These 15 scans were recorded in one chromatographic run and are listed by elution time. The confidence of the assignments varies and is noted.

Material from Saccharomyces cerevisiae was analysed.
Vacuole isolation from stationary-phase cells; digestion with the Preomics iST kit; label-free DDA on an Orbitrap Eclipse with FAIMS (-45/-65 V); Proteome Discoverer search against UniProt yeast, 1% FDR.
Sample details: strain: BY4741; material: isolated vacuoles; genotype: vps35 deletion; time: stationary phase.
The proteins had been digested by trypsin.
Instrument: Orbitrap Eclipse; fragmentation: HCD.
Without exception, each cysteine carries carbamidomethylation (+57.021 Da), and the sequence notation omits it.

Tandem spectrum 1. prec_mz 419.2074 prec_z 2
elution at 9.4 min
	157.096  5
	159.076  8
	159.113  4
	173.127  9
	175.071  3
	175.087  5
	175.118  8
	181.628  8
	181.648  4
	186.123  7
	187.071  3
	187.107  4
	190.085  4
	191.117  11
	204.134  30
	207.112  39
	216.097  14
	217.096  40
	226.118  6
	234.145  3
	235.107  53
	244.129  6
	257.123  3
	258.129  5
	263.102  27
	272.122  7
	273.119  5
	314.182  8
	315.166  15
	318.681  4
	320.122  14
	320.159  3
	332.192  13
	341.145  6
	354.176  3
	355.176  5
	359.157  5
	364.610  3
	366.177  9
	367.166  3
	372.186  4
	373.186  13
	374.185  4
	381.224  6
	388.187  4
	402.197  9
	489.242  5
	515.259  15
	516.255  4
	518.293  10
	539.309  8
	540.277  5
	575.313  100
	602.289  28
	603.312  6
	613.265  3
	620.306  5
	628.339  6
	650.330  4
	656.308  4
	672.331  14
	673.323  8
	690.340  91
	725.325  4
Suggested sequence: FDGVSQGK
Assignment confidence: confident
Fragment assignments:
- 157.096: internal GV
- 186.123: y2-H2O+
- 187.107: y2-NH3+
- 204.134: y2+
- 216.097: internal SQ
- 226.118: internal GVS-H2O
- 235.107: a2+
- 244.129: internal GVS
- 263.102: b2+
- 272.122: internal DGV
- 273.119: internal SQG
- 314.182: y3-H2O+
- 315.166: y3-NH3+
- 320.122: b3+
- 332.192: y3+
- 359.157: internal DGVS
- 372.186: internal GVSQ
- 402.197: y4-NH3+
- 518.293: y5+
- 575.313: y6+
- 672.331: y7-H2O+
- 690.340: y7+

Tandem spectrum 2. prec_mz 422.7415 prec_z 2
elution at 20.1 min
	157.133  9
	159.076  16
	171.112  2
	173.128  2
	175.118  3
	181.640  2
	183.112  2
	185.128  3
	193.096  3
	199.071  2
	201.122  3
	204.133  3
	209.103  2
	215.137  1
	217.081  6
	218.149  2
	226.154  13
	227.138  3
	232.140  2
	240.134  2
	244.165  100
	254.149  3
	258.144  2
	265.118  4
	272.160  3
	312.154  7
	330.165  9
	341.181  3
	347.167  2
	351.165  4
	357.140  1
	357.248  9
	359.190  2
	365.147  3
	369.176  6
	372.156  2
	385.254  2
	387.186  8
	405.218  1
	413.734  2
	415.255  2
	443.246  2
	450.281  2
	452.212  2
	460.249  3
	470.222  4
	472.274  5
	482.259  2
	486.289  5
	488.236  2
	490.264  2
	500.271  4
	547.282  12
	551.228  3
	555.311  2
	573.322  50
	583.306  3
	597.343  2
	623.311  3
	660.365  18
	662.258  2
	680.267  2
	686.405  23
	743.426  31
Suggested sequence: TGLSEIPK
Assignment confidence: confident
Fragment assignments:
- 159.076: b2+
- 171.112: internal GL
- 173.128: internal LS-CO
- 183.112: internal LS-H2O
- 199.071: internal SE-H2O
- 201.122: internal LS
- 217.081: internal SE
- 226.154: y2-H2O+
- 227.138: y2-NH3+
- 240.134: internal GLS-H2O
- 244.165: y2+
- 254.149: b3-H2O+
- 258.144: internal GLS
- 272.160: b3+
- 312.154: internal LSE-H2O
- 330.165: internal LSE
- 341.181: b4-H2O+
- 357.248: y3+
- 359.190: b4+
- 387.186: internal GLSE
- 413.734: prec-H2O++
- 443.246: internal LSEI
- 470.222: b5-H2O+
- 486.289: y4+
- 488.236: b5+
- 555.311: y5-H2O+
- 573.322: y5+
- 583.306: b6-H2O+
- 686.405: y6+
- 743.426: y7+

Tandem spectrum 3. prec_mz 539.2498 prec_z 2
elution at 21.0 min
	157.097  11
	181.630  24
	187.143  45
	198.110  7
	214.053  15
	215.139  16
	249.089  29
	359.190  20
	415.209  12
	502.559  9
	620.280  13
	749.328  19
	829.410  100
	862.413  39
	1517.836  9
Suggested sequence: TM(ox)PIEMPDK
Assignment confidence: probable
Fragment assignments:
- 249.089: b2+
- 359.190: y3+
- 415.209: y7++
- 829.410: y7+

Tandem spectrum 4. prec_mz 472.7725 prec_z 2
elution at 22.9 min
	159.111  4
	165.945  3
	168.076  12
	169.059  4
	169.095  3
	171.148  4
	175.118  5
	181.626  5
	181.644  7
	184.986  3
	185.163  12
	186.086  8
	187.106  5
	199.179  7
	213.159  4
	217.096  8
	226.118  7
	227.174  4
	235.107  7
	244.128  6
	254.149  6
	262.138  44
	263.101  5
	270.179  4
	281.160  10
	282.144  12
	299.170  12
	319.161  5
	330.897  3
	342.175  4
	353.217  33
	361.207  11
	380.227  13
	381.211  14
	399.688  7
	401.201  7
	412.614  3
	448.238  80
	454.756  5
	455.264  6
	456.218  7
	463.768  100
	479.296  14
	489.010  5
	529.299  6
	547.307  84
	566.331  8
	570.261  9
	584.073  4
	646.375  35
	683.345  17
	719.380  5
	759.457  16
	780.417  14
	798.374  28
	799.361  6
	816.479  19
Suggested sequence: QGLVVSVDK
Assignment confidence: confident
Fragment assignments:
- 159.111: internal VS-CO
- 168.076: b2-H2O+
- 169.059: b2-NH3+
- 169.095: internal VS-H2O
- 185.163: internal LV-CO
- 186.086: b2+
- 187.106: internal VS
- 213.159: internal LV
- 244.128: y2-H2O+
- 262.138: y2+
- 270.179: internal GLV
- 281.160: b3-H2O+
- 282.144: b3-NH3+
- 299.170: b3+
- 361.207: y3+
- 381.211: b4-NH3+
- 401.201: internal VSVD
- 448.238: y4+
- 463.768: prec-H2O++
- 479.296: b5-H2O+
- 529.299: y5-H2O+
- 547.307: y5+
- 566.331: b6-H2O+
- 646.375: y6+
- 759.457: y7+
- 780.417: b8-H2O+
- 816.479: y8+

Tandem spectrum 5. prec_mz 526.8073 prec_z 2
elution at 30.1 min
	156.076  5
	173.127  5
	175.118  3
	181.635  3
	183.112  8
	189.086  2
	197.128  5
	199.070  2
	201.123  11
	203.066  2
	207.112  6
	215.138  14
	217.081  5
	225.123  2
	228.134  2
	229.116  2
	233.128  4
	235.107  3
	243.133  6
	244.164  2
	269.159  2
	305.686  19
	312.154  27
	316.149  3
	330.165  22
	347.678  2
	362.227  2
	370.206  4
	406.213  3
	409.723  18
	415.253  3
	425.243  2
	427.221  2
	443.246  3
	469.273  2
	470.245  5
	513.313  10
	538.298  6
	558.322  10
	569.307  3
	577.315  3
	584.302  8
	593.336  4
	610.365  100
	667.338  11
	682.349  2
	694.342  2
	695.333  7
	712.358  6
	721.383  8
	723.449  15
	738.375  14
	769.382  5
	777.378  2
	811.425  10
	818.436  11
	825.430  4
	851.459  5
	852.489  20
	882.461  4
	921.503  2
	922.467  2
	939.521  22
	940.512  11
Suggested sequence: ISELPPQIR
Assignment confidence: confident
Fragment assignments:
- 173.127: a2+
- 175.118: y1+
- 183.112: b2-H2O+
- 189.086: internal SE-CO
- 199.070: internal SE-H2O
- 201.123: b2+
- 215.138: internal EL-CO
- 217.081: internal SE
- 225.123: internal EL-H2O
- 243.133: internal EL
- 305.686: y5++
- 312.154: b3-H2O+
- 330.165: b3+
- 362.227: y6++
- 415.253: a4+
- 443.246: b4+
- 513.313: y4+
- 593.336: y5-NH3+
- 610.365: y5+
- 723.449: y6+
- 852.489: y7+
- 921.503: y8-H2O+
- 939.521: y8+
Probably co-isolated: FSPYSLNPK (2+, m/z 526.77): b2+ 235.107, y2+ 244.164, y5+ 558.322, b6+ 695.333, y6+ 721.383, y7+ 818.436

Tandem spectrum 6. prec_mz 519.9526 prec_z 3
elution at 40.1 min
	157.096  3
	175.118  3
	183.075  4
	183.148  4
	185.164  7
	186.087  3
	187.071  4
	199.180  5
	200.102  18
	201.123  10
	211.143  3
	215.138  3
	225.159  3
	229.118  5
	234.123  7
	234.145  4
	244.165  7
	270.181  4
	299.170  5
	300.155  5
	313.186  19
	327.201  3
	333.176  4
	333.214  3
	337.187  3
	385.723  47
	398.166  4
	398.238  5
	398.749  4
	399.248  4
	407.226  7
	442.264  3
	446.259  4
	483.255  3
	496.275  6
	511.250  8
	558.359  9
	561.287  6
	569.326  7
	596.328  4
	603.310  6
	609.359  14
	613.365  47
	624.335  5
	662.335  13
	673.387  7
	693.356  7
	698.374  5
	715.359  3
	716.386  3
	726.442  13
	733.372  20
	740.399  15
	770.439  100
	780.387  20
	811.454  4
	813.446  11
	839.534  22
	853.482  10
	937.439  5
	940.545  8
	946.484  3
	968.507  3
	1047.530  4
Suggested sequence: VINAITGGVATDIADK
Assignment confidence: probable
Fragment assignments:
- 185.164: a2+
- 327.201: b3+
- 333.176: y3+
- 398.238: b4+
- 446.259: y4+
- 561.287: y5+
- 662.335: y6+
- 715.359: y7-H2O+
- 733.372: y7+
- 946.484: y10+
- 1047.530: y11+

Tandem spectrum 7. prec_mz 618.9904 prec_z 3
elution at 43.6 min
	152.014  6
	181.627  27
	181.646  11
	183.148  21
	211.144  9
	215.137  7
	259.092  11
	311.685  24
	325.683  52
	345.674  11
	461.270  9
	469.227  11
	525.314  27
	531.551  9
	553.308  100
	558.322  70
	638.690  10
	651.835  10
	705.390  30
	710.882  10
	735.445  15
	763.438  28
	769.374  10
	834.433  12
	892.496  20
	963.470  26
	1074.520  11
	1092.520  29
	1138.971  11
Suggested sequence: ERGPIPIEEEFPLNSK
Assignment confidence: confident
Fragment assignments:
- 183.148: internal PI-CO
- 211.144: internal PI
- 259.092: internal EE
- 325.683: b6++
- 461.270: y4+
- 469.227: internal PIEE
- 525.314: a5+
- 553.308: b5+
- 558.322: y5+
- 651.835: y11++
- 705.390: y6+
- 735.445: a7+
- 763.438: b7+
- 834.433: y7+
- 963.470: y8+
- 1092.520: y9+

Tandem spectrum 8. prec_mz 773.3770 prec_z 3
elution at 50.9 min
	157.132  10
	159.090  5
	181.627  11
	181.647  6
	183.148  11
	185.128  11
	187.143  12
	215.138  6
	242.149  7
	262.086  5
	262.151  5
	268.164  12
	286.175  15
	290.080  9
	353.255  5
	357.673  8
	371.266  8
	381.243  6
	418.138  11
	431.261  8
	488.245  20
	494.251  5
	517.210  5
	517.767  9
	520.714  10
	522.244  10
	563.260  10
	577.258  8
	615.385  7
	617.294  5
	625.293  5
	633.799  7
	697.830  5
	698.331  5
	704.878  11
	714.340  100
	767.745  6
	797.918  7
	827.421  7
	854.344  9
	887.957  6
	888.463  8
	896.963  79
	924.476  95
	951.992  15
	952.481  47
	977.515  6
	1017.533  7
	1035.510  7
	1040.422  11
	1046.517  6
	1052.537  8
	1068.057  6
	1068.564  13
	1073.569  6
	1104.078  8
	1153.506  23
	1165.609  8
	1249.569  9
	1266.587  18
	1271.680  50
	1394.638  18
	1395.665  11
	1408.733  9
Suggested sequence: CEQVAEHWLLQPLPEPESR
Assignment confidence: confident
Fragment assignments:
- 159.090: Imm-W
- 242.149: internal LQ
- 262.086: a2+
- 262.151: y2+
- 290.080: b2+
- 357.673: y6++
- 418.138: b3+
- 488.245: y4+
- 517.210: b4+
- 517.767: y9-H2O++
- 520.714: b8++
- 577.258: b9++
- 617.294: y5+
- 625.293: b10-NH3++
- 633.799: b10++
- 697.830: b11++
- 698.331: b11++ iso1
- 714.340: y6+
- 827.421: y7+
- 854.344: b7+
- 924.476: y8+
- 1035.510: y9-NH3+
- 1040.422: b8+
- 1052.537: y9+
- 1153.506: b9+
- 1165.609: y10+
- 1249.569: b10-NH3+
- 1266.587: b10+
- 1394.638: b11+

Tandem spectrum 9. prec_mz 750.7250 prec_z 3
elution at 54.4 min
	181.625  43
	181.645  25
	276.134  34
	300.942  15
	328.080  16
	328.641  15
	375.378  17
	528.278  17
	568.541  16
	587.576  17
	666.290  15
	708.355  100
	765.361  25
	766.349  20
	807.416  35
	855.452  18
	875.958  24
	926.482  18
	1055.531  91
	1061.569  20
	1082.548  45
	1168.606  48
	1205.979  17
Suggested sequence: KGIEIAGGEAEIFQVPDVSYK
Assignment confidence: probable
Fragment assignments:
- 276.134: internal FQ
- 528.278: b11++
- 708.355: y6+
- 807.416: y7+
- 855.452: b9+
- 926.482: b10+
- 1055.531: b11+
- 1082.548: y9+
- 1168.606: b12+

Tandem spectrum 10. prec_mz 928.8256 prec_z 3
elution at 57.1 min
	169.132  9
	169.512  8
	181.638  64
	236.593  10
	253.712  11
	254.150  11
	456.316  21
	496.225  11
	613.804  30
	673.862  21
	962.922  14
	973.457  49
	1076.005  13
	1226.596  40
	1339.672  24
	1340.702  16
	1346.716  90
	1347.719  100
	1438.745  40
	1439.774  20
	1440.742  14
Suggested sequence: RVIGSDSEEPVGLVPSTYIEEAPVLK
Assignment confidence: possible
Fragment assignments:
- 254.150: internal PVG
- 456.316: y4+
- 613.804: b12++
- 673.862: y12++
- 973.457: b9+
- 1226.596: b12+
- 1339.672: b13+
- 1346.716: y12+
- 1347.719: y12+ iso1
- 1438.745: b14+

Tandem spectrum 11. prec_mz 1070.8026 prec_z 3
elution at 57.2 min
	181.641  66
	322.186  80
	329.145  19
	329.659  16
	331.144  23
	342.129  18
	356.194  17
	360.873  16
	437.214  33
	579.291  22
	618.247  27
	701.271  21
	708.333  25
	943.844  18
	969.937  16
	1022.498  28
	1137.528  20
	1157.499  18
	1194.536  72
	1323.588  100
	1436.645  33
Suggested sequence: AMQEASPEDTEETLNQIEGDNSLEAADFR
Assignment confidence: probable
Fragment assignments:
- 322.186: y2+
- 329.145: internal QEA
- 331.144: b3+
- 342.129: internal PED
- 356.194: internal LNQ
- 437.214: y3+
- 579.291: y5+
- 618.247: b6+
- 708.333: y6+
- 1022.498: y9+
- 1137.528: y10+
- 1194.536: y11+
- 1323.588: y12+
- 1436.645: y13+

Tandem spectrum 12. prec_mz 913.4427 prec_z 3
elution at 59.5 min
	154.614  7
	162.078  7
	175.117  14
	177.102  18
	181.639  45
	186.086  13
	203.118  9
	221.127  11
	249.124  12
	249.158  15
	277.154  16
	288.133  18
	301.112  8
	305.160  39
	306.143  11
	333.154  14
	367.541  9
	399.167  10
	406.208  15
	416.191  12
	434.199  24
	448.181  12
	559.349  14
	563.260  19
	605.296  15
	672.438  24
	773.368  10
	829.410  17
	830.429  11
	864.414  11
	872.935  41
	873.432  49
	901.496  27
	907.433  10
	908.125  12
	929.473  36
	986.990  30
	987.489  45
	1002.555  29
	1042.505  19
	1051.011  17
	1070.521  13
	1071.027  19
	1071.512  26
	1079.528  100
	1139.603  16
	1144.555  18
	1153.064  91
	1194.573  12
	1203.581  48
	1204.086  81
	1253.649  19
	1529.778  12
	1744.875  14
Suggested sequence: GAGFTFGQDISEQFNHTNDLSLIAR
Assignment confidence: confident
Fragment assignments:
- 175.117: y1+
- 186.086: b3+
- 221.127: internal FT-CO
- 249.124: internal FT
- 288.133: internal GFT-H2O
- 301.112: internal GQD
- 305.160: a4+
- 306.143: internal GFT
- 333.154: b4+
- 406.208: a5+
- 416.191: b5-H2O+
- 434.199: b5+
- 448.181: internal FGQD
- 559.349: y5+
- 563.260: b6-H2O+
- 672.438: y6+
- 829.410: y14++
- 864.414: y15-NH3++
- 872.935: y15++
- 873.432: y15++ iso1
- 901.496: y8+
- 907.433: prec-H2O+++
- 929.473: y16++
- 986.990: y17++
- 987.489: y17++ iso1
- 1002.555: y9+
- 1042.505: y18-NH3++
- 1051.011: y18++
- 1070.521: y19-H2O++
- 1071.027: y19-NH3++
- 1079.528: y19++
- 1139.603: y10+
- 1144.555: y20-NH3++
- 1153.064: y20++
- 1194.573: y21-H2O++
- 1203.581: y21++
- 1204.086: y21++ iso1
- 1253.649: y11+
- 1744.875: y15+

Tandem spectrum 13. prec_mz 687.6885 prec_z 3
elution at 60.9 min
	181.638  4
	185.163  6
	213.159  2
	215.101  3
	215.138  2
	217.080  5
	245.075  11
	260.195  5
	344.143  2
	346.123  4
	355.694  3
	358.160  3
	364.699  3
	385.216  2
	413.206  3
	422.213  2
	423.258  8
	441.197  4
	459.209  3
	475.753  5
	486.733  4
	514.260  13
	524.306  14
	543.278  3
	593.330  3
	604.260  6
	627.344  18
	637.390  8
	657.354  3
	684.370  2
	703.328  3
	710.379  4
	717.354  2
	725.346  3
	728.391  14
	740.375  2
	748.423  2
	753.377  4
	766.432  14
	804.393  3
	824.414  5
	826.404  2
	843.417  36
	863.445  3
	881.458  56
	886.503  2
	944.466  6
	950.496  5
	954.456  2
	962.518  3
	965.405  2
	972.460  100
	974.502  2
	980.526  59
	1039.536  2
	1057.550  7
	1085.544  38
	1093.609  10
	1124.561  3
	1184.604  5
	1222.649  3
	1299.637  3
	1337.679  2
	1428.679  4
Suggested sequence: VPANEIEAISSPLM(ox)GIFEK
Assignment confidence: probable
Fragment assignments:
- 475.753: y8++
- 593.330: y5+
- 740.375: y6+
- 753.377: b7+
- 824.414: b8+
- 886.503: y8-CH4SO+
- 950.496: y8+
- 1124.561: y10+

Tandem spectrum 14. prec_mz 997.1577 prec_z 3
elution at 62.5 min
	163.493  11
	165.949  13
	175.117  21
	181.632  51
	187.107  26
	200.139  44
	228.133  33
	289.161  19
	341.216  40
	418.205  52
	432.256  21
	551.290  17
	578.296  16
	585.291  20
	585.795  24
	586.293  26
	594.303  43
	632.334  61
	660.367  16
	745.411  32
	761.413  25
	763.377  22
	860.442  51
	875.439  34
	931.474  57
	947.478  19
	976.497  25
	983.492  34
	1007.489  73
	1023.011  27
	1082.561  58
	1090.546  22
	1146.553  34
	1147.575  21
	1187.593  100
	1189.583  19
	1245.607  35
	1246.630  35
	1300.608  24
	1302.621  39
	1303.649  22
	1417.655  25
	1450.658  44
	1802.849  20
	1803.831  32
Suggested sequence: DVTFNIHGVVYVDLDDPNTNTLDSAVR
Assignment confidence: probable
Fragment assignments:
- 175.117: y1+
- 187.107: a2+
- 200.139: internal NI-CO
- 228.133: internal NI
- 432.256: y4+
- 585.291: y11-H2O++
- 585.795: y11-NH3++
- 586.293: y11-NH3++ iso1
- 594.303: y11++
- 660.367: y6+
- 761.413: y7+
- 976.497: y9+
- 983.492: b9+
- 1007.489: b18++
- 1082.561: b10+
- 1090.546: y10+
- 1187.593: y11+
- 1245.607: b11+
- 1302.621: y12+
- 1417.655: y13+
- 1802.849: b16+

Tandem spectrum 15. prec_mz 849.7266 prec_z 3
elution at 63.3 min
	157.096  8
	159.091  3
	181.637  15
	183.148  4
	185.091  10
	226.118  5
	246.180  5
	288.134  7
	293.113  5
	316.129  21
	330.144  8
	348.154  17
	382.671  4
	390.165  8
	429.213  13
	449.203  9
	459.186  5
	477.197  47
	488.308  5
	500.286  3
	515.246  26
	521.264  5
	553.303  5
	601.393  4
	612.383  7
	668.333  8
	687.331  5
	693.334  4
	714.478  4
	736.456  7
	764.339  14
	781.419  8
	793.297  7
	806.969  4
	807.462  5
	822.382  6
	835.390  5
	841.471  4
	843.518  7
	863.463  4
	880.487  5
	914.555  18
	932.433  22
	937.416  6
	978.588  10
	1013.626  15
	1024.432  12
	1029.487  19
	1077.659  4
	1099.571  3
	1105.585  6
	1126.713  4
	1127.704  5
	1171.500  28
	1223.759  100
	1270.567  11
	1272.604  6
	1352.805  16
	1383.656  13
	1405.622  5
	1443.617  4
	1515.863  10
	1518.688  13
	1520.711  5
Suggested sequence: LGIDDLVHFDFMDPPAPETMMR
Assignment confidence: probable
Fragment assignments:
- 382.671: y6++
- 515.246: y9++
- 693.334: b12-H2O++
- 764.339: y6+
- 835.390: y7+
- 863.463: b8+
- 932.433: y8+
- 1029.487: y9+
- 1272.604: b11+
- 1518.688: b13+
Probably co-isolated: SPYEPIVAELLLEVK (2+, m/z 850.48): b2+ 185.091, y2+ 246.180, b3+ 348.154, b4+ 477.197, y4+ 488.308, y5+ 601.393, b6+ 687.331, y6+ 714.478, y7+ 843.518, y8+ 914.555, y9+ 1013.626, b10+ 1099.571, y10+ 1126.713, y11+ 1223.759, y12+ 1352.805, y13+ 1515.863